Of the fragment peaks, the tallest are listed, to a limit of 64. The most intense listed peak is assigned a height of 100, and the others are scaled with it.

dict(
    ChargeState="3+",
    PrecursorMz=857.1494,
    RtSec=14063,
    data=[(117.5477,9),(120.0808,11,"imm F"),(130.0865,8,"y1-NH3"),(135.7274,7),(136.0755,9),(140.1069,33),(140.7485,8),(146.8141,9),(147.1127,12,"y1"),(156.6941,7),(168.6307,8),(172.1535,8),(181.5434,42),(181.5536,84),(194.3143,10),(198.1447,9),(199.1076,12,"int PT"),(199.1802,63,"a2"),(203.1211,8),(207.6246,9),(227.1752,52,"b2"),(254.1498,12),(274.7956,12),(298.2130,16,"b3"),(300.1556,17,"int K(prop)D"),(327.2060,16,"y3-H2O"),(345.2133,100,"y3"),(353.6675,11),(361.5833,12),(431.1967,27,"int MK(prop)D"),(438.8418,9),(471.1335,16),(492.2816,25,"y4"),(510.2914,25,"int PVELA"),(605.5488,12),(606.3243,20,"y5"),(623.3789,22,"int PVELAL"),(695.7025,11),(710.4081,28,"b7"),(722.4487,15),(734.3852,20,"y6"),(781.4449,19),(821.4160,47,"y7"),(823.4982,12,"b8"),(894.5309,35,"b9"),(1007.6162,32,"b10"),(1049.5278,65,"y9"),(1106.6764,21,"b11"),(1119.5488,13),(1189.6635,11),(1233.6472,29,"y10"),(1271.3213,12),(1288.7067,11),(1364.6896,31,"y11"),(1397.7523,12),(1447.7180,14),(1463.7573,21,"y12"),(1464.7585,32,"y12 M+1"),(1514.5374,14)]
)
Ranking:
#1 ILASPVELALVVMK(prop)DLSQNFPTK [0.90]
Precursor mass error: +1.0 ppm | Explained intensity: 63% | Protein: UDP-glucose:glycoprotein glucosyltransferase 1 (UGGT1, Q9NYU2) | Location: 334-356 | Taxon: Homo sapiens | Order taken from the database: S4-E7, D15-L16, P21-T22

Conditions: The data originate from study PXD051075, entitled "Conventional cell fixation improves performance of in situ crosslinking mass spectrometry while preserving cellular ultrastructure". Species in the dataset: Escherichia coli and Homo sapiens. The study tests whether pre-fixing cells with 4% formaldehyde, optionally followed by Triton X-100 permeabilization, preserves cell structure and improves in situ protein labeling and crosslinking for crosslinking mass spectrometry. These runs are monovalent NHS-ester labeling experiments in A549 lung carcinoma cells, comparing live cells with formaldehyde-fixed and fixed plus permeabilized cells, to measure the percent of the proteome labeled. Conditions of this sample: strain: A549; material: cells; treatment: 4% formaldehyde fixation; dose: 1 mM labeling reagent; time: 30 min labeling; medium: Ham's F-12K with 10% FBS. Digestion enzyme: trypsin. How were the spectra acquired? On Orbitrap Eclipse, using HCD.